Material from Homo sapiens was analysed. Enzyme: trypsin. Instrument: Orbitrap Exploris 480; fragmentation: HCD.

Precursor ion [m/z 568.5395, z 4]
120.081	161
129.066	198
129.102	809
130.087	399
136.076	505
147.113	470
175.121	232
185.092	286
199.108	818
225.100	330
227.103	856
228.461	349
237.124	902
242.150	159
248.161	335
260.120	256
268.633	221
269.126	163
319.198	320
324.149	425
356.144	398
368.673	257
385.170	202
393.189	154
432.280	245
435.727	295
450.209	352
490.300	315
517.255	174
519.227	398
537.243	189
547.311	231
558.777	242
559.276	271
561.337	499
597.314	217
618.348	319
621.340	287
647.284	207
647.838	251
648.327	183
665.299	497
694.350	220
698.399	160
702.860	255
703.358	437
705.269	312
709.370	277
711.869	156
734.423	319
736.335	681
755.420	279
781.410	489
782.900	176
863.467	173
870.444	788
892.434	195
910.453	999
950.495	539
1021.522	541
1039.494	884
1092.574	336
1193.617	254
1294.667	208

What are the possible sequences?
HSPAGSQALQTTAASELMSQKK (confidence 99%)

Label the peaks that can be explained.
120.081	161 n/a
129.066	198 n/a
129.102	809 y1-H2O
130.087	399 y1-NH3
136.076	505 n/a
147.113	470 y1
175.121	232 n/a
185.092	286 n/a
199.108	818 n/a
225.100	330 b2
227.103	856 n/a
228.461	349 n/a
237.124	902 n/a
242.150	159 n/a
248.161	335 n/a
260.120	256 b6-H2O++
268.633	221 n/a
269.126	163 b6++
319.198	320 n/a
324.149	425 b7-H2O++
356.144	398 n/a
368.673	257 b8++
385.170	202 n/a
393.189	154 b4
432.280	245 n/a
435.727	295 n/a
450.209	352 b5
490.300	315 y4
517.255	174 n/a
519.227	398 b6-H2O
537.243	189 b6
547.311	231 n/a
558.777	242 n/a
559.276	271 n/a
561.337	499 n/a
597.314	217 y11++
618.348	319 n/a
621.340	287 y5
647.284	207 b7-H2O
647.838	251 y12++
648.327	183 n/a
665.299	497 b7
694.350	220 n/a
698.399	160 n/a
702.860	255 y13-H2O++
703.358	437 y13-NH3++
705.269	312 n/a
709.370	277 n/a
711.869	156 y13++
734.423	319 y6
736.335	681 b8
755.420	279 n/a
781.410	489 n/a
782.900	176 n/a
863.467	173 y7
870.444	788 n/a
892.434	195 n/a
910.453	999 n/a
950.495	539 y8
1021.522	541 n/a
1039.494	884 n/a
1092.574	336 y10
1193.617	254 y11
1294.667	208 y12

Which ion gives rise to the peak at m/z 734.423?
The m/z 734.423 peak is y6, meaning the last 6 residues (LMSQKK), charge 1+.

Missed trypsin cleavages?
n = 1; after K21.

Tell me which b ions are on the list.
b2, b4, b5, b6, b7 and b8.